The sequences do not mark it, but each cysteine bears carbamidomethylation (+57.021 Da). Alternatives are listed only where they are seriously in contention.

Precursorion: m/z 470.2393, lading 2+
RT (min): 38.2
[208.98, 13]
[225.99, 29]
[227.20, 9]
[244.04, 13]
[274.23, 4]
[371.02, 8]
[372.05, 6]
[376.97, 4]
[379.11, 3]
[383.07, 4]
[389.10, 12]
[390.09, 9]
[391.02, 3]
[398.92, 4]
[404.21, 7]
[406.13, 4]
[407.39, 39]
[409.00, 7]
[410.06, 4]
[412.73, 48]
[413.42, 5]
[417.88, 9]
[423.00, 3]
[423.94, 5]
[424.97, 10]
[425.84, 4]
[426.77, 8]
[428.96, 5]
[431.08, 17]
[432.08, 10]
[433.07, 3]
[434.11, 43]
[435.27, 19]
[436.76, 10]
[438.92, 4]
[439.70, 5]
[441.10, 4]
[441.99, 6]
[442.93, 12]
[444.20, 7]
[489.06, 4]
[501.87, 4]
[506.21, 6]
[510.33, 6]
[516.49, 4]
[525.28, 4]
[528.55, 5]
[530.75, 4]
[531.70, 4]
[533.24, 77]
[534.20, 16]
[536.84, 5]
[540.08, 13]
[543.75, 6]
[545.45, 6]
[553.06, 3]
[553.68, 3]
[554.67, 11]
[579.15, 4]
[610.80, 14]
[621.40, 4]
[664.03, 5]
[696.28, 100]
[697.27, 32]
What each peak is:
- 225.99: b2-H2O
- 244.04: b2
- 274.23: y2
- 379.11: a3
- 389.10: b3-H2O
- 412.73: y6^2
- 434.11: y3
- 506.21: b4
- 533.24: y4
- 534.20: y4 13C
- 696.28: y5
- 697.27: y5 13C
Rank 1: DKYVCVR [high]
PTMs: only the fixed ones | Formula: C40H66N12O12S | Calculated monoisotopic mass: 938.4644 Da | Precursor mass error: -0.4 ppm | Intensity explained: 51% | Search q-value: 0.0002 | Organism: Schizosaccharomyces pombe | Residues whose order the peaks leave open: V6-R7

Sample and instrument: The sample is from Schizosaccharomyces pombe OY26. Recorded for this sample: strain: oy26; material: whole cell lysate; extract: in-gel digest with AspN. Peptides were generated by digestion with Asp-N. Measured on LTQ Orbitrap Elite (CID). Fragment masses are of low resolution, good to about 0.5 m/z.